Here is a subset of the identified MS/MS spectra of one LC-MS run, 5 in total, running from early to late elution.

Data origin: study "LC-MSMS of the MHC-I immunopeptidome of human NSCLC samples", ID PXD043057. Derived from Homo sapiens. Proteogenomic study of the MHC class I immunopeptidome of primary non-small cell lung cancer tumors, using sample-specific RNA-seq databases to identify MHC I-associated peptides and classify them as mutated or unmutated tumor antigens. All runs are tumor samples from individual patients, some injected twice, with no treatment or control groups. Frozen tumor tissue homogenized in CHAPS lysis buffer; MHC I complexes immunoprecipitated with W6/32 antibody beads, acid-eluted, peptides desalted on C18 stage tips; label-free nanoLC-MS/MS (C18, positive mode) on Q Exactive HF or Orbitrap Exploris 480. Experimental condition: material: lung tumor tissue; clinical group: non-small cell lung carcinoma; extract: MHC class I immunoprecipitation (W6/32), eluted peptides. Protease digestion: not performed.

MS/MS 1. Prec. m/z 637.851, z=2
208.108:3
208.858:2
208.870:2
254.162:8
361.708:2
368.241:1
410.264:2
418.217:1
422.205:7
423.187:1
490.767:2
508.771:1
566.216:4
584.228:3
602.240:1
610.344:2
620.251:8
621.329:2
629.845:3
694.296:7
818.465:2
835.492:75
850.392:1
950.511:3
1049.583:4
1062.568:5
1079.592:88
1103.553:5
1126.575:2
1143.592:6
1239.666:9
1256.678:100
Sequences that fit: {"QPVDPKRHGQL": "secure"}
Matched intensity: 29%
Measured neutral mass: 1273.687 Da
Fragment assignments:
208.108:3 = b2-H2O
208.858:2 = ?
208.870:2 = ?
254.162:8 = ?
361.708:2 = ?
368.241:1 = ?
410.264:2 = ?
418.217:1 = ?
422.205:7 = b4-H2O
423.187:1 = b4-NH3
490.767:2 = ?
508.771:1 = ?
566.216:4 = ?
584.228:3 = ?
602.240:1 = ?
610.344:2 = y5
620.251:8 = ?
621.329:2 = ?
629.845:3 = ?
694.296:7 = ?
818.465:2 = y7-NH3
835.492:75 = y7
850.392:1 = ?
950.511:3 = y8
1049.583:4 = y9
1062.568:5 = ?
1079.592:88 = ?
1103.553:5 = ?
1126.575:2 = b10-NH3
1143.592:6 = b10
1239.666:9 = ?
1256.678:100 = ?

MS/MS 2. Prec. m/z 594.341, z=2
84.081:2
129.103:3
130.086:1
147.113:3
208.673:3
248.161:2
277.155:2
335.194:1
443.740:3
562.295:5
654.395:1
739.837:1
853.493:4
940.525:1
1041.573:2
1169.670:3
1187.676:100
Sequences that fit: {"RLLEAAAQSTK": "probable"}
Matched intensity: 87%
Measured neutral mass: 1186.667 Da
Fragment assignments:
84.081:2 = immonium K-NH3
129.103:3 = y1-H2O
130.086:1 = y1-NH3
147.113:3 = y1
208.673:3 = ?
248.161:2 = y2
277.155:2 = ?
335.194:1 = y3
443.740:3 = ?
562.295:5 = ?
654.395:1 = b6
739.837:1 = ?
853.493:4 = b8
940.525:1 = b9
1041.573:2 = b10
1169.670:3 = ?
1187.676:100 = precursor

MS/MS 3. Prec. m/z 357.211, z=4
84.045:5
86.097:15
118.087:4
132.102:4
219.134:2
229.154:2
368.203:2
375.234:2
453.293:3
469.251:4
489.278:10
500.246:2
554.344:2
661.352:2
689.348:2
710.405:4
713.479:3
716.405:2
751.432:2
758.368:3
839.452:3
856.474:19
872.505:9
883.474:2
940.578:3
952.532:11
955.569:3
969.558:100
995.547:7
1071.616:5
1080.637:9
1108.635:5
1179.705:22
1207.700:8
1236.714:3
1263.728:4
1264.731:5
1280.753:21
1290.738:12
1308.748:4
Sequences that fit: {"RPRGKDERLVTV": "secure"}
Matched intensity: 40%
Measured neutral mass: 1424.815 Da
Fragment assignments:
84.045:5 = immonium E-H2O
86.097:15 = immonium L/I
118.087:4 = y1
132.102:4 = ?
219.134:2 = y2
229.154:2 = ?
368.203:2 = ?
375.234:2 = ?
453.293:3 = ?
469.251:4 = ?
489.278:10 = b8-H2O^2
500.246:2 = ?
554.344:2 = ?
661.352:2 = ?
689.348:2 = ?
710.405:4 = b6
713.479:3 = ?
716.405:2 = ?
751.432:2 = ?
758.368:3 = ?
839.452:3 = b7
856.474:19 = ?
872.505:9 = ?
883.474:2 = ?
940.578:3 = ?
952.532:11 = ?
955.569:3 = ?
969.558:100 = ?
995.547:7 = b8
1071.616:5 = ?
1080.637:9 = a9
1108.635:5 = b9
1179.705:22 = a10
1207.700:8 = b10
1236.714:3 = ?
1263.728:4 = ?
1264.731:5 = ?
1280.753:21 = a11
1290.738:12 = b11-H2O
1308.748:4 = b11
Likely interfering peptide: TPRNLNRSL/3 at m/z 357.54, with y1 132.10, y3 375.23, b4 469.25, y6 716.41, y7 872.51, y8 969.56

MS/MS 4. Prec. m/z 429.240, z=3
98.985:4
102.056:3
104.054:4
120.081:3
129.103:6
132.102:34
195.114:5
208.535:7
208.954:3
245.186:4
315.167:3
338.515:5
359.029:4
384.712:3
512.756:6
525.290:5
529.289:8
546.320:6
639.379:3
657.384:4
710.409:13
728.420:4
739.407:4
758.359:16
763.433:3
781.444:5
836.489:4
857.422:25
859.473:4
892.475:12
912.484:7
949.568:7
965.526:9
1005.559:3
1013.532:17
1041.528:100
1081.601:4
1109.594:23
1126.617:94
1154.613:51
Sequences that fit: {"RPRDKQMELL": "secure"}
Matched intensity: 63%
Measured neutral mass: 1284.698 Da
Fragment assignments:
98.985:4 = ?
102.056:3 = immonium E
104.054:4 = immonium M
120.081:3 = ?
129.103:6 = ?
132.102:34 = y1
195.114:5 = ?
208.535:7 = ?
208.954:3 = ?
245.186:4 = y2
315.167:3 = ?
338.515:5 = ?
359.029:4 = ?
384.712:3 = ?
512.756:6 = b8-NH3^2
525.290:5 = b4
529.289:8 = ?
546.320:6 = ?
639.379:3 = ?
657.384:4 = ?
710.409:13 = ?
728.420:4 = ?
739.407:4 = ?
758.359:16 = ?
763.433:3 = b6-H2O
781.444:5 = b6
836.489:4 = ?
857.422:25 = ?
859.473:4 = ?
892.475:12 = ?
912.484:7 = b7
949.568:7 = ?
965.526:9 = ?
1005.559:3 = ?
1013.532:17 = a8
1041.528:100 = b8
1081.601:4 = ?
1109.594:23 = ?
1126.617:94 = a9
1154.613:51 = b9

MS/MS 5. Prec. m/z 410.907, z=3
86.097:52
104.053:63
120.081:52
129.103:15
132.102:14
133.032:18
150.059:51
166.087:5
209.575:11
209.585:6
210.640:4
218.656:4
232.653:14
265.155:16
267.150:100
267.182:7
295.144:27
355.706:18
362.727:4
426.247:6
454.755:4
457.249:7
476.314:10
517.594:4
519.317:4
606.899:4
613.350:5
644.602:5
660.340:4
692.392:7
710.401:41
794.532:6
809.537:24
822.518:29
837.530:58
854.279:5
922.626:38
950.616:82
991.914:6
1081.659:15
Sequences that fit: {"KPIQRTILMM": "probable"}
Matched intensity: 46%
Measured neutral mass: 1229.699 Da
Fragment assignments:
86.097:52 = immonium L/I
104.053:63 = immonium M
120.081:52 = ?
129.103:15 = ?
132.102:14 = ?
133.032:18 = ?
150.059:51 = y1
166.087:5 = ?
209.575:11 = ?
209.585:6 = ?
210.640:4 = ?
218.656:4 = ?
232.653:14 = ?
265.155:16 = ?
267.150:100 = ?
267.182:7 = ?
295.144:27 = ?
355.706:18 = ?
362.727:4 = b6^2
426.247:6 = ?
454.755:4 = ?
457.249:7 = ?
476.314:10 = ?
517.594:4 = ?
519.317:4 = ?
606.899:4 = ?
613.350:5 = ?
644.602:5 = ?
660.340:4 = ?
692.392:7 = ?
710.401:41 = ?
794.532:6 = ?
809.537:24 = a7
822.518:29 = ?
837.530:58 = b7
854.279:5 = ?
922.626:38 = a8
950.616:82 = b8
991.914:6 = ?
1081.659:15 = b9